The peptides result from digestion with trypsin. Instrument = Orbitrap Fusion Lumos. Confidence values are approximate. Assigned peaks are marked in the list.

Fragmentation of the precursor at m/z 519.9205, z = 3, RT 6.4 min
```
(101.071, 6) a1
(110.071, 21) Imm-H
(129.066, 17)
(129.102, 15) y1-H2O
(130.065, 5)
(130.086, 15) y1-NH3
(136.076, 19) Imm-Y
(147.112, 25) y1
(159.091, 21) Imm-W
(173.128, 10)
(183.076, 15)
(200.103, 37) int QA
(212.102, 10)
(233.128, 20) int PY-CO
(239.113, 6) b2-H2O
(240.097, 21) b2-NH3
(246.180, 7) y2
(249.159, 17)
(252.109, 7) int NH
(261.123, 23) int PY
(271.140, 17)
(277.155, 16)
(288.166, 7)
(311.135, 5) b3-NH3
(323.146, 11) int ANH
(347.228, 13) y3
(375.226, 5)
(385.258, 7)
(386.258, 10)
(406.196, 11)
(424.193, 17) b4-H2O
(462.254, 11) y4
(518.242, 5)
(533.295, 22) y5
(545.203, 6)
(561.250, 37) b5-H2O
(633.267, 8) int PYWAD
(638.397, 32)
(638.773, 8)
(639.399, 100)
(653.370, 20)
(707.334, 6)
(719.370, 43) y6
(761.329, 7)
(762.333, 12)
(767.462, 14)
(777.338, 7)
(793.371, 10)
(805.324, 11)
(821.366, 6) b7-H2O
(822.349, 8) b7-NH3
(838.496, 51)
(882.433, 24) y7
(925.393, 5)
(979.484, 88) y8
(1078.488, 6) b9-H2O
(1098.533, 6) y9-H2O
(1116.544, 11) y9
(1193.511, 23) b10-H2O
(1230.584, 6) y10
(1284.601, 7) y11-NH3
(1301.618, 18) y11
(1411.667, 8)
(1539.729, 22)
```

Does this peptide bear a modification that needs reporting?
The answer is no.

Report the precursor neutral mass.
From (m/z − 1.00728) × 3 we get 1556.740 Da.

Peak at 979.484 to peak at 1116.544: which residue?
The spacing of 137.060 matches histidine (H), whose residue mass is 137.059.

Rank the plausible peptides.
  QQANHPYWADTVK (0.99)

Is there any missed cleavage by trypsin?
Zero.

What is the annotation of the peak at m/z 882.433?
The ion y7 accounts for m/z 882.433: the last 7 residues (YWADTVK), charge 1+.

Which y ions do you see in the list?
y1, y2, y3, y4, y5, y6, y7, y8, y9, y10 and y11.

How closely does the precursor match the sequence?
The calculated m/z comes out at 519.9197, for an error of +1.6 ppm.